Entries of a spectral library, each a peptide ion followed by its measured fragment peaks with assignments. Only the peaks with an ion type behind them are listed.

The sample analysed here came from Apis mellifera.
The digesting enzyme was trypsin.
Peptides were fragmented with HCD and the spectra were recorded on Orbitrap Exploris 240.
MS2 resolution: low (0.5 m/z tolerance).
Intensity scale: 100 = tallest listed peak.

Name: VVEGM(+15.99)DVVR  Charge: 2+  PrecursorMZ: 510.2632
[171.28, 100] "a2"
[175.22, 17] "y1"
[199.23, 31] "b2"
[257.17, 4] "y2-NH3"
[274.25, 12] "y2"
[373.30, 17] "y3"
[374.29, 4] "y3 iso1"
[488.40, 11] "y4"
[692.45, 20] "y6"
[693.45, 7] "y6 iso1"
[803.44, 6] "y7-H2O"
[821.50, 39] "y7"
[822.47, 17] "y7 iso1"
[920.56, 6] "y8"
Est. probability: 99%

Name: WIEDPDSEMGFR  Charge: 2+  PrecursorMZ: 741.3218
[175.24, 14] "y1"
[272.27, 100] "a2"
[283.23, 13] "b2-NH3"
[300.23, 19] "b2"
[379.32, 7] "y3"
[429.26, 8] "b3"
[510.31, 16] "y4"
[726.43, 41] "y6"
[727.44, 11] "y6 iso1"
[841.46, 7] "y7"
[938.48, 98] "y8"
[939.47, 42] "y8 iso1"
[1053.60, 11] "y9"
[1054.52, 6] "y9 iso1"
[1182.56, 26] "y10"
[1183.56, 15] "y10 iso1"
[1295.66, 6] "y11"
Est. probability: 99%